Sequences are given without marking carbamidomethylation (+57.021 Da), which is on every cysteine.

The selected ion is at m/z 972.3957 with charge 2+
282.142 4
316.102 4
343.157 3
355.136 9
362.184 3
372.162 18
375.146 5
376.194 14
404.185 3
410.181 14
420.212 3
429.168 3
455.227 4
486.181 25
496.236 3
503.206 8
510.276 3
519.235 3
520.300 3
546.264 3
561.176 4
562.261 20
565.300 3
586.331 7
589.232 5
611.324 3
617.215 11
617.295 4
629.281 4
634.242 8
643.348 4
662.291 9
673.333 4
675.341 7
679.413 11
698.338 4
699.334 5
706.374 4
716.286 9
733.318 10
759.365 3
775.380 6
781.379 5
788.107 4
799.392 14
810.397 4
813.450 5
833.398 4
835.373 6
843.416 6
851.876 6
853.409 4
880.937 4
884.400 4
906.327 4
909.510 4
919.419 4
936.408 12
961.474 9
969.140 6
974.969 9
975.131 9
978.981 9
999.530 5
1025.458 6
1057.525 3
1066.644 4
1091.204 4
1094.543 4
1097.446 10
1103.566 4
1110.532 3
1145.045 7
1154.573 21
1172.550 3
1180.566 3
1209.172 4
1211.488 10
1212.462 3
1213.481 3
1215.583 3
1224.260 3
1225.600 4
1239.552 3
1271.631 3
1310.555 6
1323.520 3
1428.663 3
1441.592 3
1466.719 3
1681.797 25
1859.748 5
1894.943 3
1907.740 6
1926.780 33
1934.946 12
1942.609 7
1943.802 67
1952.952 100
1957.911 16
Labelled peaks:
  376.194 y4
  562.261 y6
  675.341 y7
  835.373 y8
  936.408 y9
  1211.488 y11
  1310.555 y12
  1441.592 y13
  372.162 b3
  503.206 b4
  634.242 b5
  733.318 b6
  355.136 b3-NH3
  486.181 b4-NH3
  617.215 b5-NH3
  716.286 b6-NH3
  375.146 GWM internal
ID: QGWMMVDCTCLGEGSGR
Probability correct: 0.99
Molecular formula: C77H122N24O27S4
Precursor mass error: -1.3 ppm
Share of listed intensity explained: 22%
Cleavages seen: 9 of 16
Taxon: Homo sapiens
Observed mass: 1942.777 Da

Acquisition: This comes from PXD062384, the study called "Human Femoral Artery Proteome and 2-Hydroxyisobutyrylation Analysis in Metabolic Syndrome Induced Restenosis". The sample material stems from Homo sapiens. Proteins were digested with trypsin. Instrument: timsTOF Pro. The software merged each recognised isotope cluster into one peak at charge 1.